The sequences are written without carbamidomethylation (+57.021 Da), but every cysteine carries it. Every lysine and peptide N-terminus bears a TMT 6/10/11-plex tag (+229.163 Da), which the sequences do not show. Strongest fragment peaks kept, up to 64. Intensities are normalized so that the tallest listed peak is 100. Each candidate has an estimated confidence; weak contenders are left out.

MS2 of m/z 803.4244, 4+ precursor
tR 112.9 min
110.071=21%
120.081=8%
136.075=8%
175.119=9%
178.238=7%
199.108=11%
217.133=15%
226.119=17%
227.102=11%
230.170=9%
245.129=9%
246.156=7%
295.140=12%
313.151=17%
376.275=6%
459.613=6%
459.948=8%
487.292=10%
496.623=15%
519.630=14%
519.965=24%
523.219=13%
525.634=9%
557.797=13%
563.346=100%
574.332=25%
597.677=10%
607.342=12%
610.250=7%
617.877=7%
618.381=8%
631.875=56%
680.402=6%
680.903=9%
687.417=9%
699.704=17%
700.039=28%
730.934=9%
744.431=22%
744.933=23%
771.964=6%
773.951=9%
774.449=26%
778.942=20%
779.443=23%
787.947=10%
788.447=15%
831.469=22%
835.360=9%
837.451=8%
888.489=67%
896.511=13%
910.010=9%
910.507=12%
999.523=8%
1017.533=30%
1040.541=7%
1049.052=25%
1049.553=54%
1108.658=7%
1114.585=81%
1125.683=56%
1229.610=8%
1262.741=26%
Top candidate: IRPLTSLDHPQSPFYDPEGGSITQVAR (0.99)
PTMs: only the fixed ones; Precursor error: +0.4 ppm; Cleavages seen: 16 of 26; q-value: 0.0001; Protein match: Spondin-1 (SPON1, A0ABI7XIF1); Residues: 376-402; Precursor neutral mass: 3209.668 Da; Stretches of unproven order: I1-D8, P13-F14, T23-V25
Marked peaks: 110.071 = imm(H) | 120.081 = imm(F) | 136.075 = imm(Y) | 175.119 = y1 | 199.108 = int(PE-CO) | 217.133 = int(PF-CO) | 226.119 = int(PQ) | 227.102 = int(PE) | 230.170 = tag ion | 245.129 = int(PF) | 246.156 = y2 | 295.140 = int(PQS-H2O) | 313.151 = int(PQS) | 496.623 = b11+++ | 523.219 = int(PFYD) | 525.634 = b12+++ | 557.797 = y11++ | 563.346 = b8++ | 574.332 = y5 | 631.875 = b9++ | 680.402 = b10++ | 680.903 = b10++ iso1 | 687.417 = y6 | 699.704 = b16+++ | 700.039 = b16+++ iso1 | 744.431 = b11++ | 744.933 = b11++ iso1 | 774.449 = y7 | 778.942 = b12-H2O++ | 779.443 = b12-H2O++ iso1 | 787.947 = b12++ | 788.447 = b12++ iso1 | 831.469 = y8 | 888.489 = y9 | 910.010 = b14++ | 910.507 = b14++ iso1 | 999.523 = y10-H2O | 1017.533 = y10 | 1040.541 = b16-NH3++ | 1049.052 = b16++ | 1049.553 = b16++ iso1 | 1108.658 = b8-NH3 | 1114.585 = y11 | 1125.683 = b8 | 1229.610 = y12 | 1262.741 = b9

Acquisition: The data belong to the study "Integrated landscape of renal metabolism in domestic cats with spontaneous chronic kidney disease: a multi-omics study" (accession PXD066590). The material is from Felis catus. Conditions of this sample: material: kidney medulla. The sample was digested using trypsin. Mass spectrometer used: Orbitrap Fusion Lumos.